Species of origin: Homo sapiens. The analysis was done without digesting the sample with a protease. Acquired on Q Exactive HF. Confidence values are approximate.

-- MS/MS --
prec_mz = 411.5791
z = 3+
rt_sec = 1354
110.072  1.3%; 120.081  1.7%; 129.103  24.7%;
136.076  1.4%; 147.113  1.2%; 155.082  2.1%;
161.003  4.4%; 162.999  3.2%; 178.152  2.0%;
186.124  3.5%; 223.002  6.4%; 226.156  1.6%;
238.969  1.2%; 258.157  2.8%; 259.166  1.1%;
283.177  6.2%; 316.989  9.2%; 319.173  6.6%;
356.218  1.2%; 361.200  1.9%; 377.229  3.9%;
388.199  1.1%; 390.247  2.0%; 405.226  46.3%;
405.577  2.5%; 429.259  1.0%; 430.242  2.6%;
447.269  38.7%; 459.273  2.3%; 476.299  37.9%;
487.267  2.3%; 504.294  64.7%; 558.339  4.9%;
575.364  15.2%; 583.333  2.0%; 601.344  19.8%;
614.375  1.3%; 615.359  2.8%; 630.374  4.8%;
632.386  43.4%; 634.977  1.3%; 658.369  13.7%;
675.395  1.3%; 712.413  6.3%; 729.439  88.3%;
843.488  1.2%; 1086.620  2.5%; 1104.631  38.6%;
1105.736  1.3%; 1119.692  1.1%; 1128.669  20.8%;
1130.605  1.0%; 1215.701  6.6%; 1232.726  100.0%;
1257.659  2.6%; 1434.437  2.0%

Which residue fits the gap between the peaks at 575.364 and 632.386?
The observed gap, 57.022, agrees with the residue mass of glycine (G), 57.021.

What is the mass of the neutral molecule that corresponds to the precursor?
(m/z − 1.00728) × 3 = 1231.715 Da.

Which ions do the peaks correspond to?
mz,ion
120.081,immonium F
129.103,y1-H2O
147.113,y1
155.082,int PG
186.124,int GK
258.157,b2
283.177,int PGK
356.218,y7-H2O++
377.229,a3
388.199,b3-NH3
390.247,y3
405.226,b3
405.577,parent-H2O+++
429.259,y4-H2O
430.242,y4-NH3
447.269,y4
476.299,a4
487.267,b4-NH3
504.294,b4
558.339,y5-NH3
575.364,y5
583.333,b5-H2O
601.344,b5
614.375,y6-H2O
615.359,y6-NH3
630.374,a6
632.386,y6
658.369,b6
712.413,y7-NH3
729.439,y7
843.488,b8
1086.620,b10
1232.726,parent

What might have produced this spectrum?
RTFVPGKGSRK
Certainty: high
Not ruled out: none close

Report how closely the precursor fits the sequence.
+0.4 ppm, based on a calculated m/z of 411.5789.

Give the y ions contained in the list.
y1, y3, y4, y5, y6 and y7.

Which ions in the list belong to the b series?
b2, b3, b4, b5, b6, b8 and b10.

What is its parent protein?
Transmembrane protein 74B (TMEM74B, Q9NUR3), residues 208 to 218.